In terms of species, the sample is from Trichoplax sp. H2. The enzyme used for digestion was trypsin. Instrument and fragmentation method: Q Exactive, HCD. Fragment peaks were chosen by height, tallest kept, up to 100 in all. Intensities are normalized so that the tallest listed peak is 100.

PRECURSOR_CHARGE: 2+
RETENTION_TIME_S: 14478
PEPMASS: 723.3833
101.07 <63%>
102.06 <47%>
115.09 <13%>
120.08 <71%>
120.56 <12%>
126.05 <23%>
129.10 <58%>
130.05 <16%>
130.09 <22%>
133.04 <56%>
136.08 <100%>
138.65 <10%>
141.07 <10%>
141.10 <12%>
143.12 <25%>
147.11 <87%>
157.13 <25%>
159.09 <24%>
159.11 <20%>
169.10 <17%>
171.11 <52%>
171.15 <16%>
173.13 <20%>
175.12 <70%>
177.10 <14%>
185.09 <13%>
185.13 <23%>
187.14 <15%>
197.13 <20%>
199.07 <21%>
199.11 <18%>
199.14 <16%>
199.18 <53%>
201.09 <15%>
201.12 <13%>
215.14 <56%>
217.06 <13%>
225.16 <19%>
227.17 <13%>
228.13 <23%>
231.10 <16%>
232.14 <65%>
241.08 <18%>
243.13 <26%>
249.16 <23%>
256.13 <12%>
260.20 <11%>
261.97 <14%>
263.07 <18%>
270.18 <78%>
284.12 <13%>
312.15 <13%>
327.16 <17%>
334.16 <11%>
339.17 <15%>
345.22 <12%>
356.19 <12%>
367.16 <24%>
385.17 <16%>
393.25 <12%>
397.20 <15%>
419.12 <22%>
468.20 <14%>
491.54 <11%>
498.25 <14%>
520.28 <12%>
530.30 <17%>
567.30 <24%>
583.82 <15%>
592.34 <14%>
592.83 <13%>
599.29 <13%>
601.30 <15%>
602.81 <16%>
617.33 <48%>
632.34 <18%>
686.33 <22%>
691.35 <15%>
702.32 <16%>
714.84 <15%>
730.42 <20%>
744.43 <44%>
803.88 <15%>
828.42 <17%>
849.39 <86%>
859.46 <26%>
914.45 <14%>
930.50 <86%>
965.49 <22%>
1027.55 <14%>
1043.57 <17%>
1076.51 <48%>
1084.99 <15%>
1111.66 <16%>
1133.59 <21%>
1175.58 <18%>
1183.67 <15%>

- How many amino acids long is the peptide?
  14 amino acid residues.

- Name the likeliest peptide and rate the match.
  EATTLAEISNLAGR
Estimated probability: 0.98

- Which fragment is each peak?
  175.12,y(1)
232.14,y(2)
530.30,y(5)
617.33,y(6)
730.42,y(7)
859.46,y(8)
930.50,y(9)
1043.57,y(10)
201.09,b(2)
284.12,b(3)-H2O
385.17,b(4)-H2O
498.25,b(5)-H2O
102.06,a(1)

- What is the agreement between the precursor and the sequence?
  Theoretical m/z = 723.3834, thus error = -0.1 ppm.